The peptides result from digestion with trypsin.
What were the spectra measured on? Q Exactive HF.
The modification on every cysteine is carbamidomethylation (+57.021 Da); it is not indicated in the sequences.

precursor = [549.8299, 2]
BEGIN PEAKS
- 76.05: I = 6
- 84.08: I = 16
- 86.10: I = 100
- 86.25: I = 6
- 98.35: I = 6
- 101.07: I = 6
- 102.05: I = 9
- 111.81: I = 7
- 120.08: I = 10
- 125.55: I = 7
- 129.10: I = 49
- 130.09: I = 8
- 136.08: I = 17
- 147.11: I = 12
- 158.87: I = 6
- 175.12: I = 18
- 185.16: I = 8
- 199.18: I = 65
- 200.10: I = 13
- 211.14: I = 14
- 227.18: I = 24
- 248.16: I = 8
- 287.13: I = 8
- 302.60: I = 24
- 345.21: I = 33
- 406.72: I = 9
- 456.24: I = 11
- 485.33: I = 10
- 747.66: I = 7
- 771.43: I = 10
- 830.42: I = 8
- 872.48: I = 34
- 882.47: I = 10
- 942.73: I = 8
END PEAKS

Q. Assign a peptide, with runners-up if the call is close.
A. LLTGQLQPTK
Confidence: very strong, 99%

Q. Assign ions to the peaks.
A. immonium L/I 86.10, a2 199.18, y1-H2O 129.10, y8 872.48, y3 345.21, b2 227.18, immonium K-NH3 84.08, y1 147.11, y4-NH3 456.24, y7 771.43, y1-NH3 130.09, y2 248.16, internal TGQ 287.13, immonium Q 101.07

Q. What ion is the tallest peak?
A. The peak at m/z 86.10 is immonium L/I: the immonium ion of leucine or isoleucine.

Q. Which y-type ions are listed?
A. y1, y2, y3, y7 and y8.

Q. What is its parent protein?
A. ABC transporter domain-containing protein (ASPBRDRAFT_46311, A0A1L9UBG9), residues 576 to 585.

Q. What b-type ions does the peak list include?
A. b2.